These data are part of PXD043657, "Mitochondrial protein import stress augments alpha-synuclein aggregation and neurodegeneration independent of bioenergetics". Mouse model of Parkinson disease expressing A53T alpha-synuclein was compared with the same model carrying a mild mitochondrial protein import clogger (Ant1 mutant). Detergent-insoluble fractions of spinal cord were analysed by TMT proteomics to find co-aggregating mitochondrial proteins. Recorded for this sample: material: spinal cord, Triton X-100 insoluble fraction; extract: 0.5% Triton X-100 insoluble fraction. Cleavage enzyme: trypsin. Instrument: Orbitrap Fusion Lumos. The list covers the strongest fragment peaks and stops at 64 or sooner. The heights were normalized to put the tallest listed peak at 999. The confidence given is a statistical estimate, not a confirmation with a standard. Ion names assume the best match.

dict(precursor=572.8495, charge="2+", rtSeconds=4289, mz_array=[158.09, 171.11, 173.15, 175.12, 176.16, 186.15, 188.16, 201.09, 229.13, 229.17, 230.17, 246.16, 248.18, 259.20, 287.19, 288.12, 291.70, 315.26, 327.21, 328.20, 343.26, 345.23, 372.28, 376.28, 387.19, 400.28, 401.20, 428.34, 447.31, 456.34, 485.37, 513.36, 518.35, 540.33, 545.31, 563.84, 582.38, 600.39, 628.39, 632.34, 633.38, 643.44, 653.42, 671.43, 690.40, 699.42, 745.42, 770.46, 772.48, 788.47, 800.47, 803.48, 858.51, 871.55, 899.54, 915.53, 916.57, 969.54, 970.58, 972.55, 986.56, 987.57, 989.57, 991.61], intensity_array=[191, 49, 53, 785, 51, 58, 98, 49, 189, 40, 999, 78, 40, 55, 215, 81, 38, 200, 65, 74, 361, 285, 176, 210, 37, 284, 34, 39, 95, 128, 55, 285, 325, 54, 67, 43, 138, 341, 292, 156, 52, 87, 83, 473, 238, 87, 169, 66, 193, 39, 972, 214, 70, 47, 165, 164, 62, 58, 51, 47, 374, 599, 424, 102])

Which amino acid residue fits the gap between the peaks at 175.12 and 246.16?
That is a gap of 71.04, so it matches alanine (A) (residue mass 71.04).

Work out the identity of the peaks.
{"230.17": "tag ion", "800.47": "b6+", "175.12": "y1+", "671.43": "b5+", "600.39": "b4+", "345.23": "y3+", "513.36": "b3+", "400.28": "b2+", "287.19": "b1+", "772.48": "a6+", "158.09": "y1-NH3+", "229.13": "y2-NH3+", "372.28": "a2+", "745.42": "y7+", "899.54": "b7+", "632.34": "y6+", "582.38": "b4-H2O+", "643.44": "a5+", "653.42": "b5-H2O+", "288.12": "SAE internal", "246.16": "y2+", "328.20": "y3-NH3+", "858.51": "y8+", "545.31": "y5+", "327.21": "y3-H2O+", "259.20": "a1+", "485.37": "a3+", "970.58": "b8+", "171.11": "VA internal", "201.09": "AE internal", "871.55": "a7+", "563.84": "parent-H2O++", "387.19": "SAEV internal", "401.20": "LSAE internal"}

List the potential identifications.
[TMT6plex]-GLLSAEVAR
Probability: 99%
Other possibilities: n/a

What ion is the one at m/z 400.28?
The peak at m/z 400.28 is the ion b2+, which here means the first 2 residues (GL), charge 1+.

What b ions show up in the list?
b1, b2, b3, b4, b5, b6, b7 and b8.

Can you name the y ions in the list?
y1, y2, y3, y5, y6, y7 and y8.

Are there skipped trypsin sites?
No site was missed.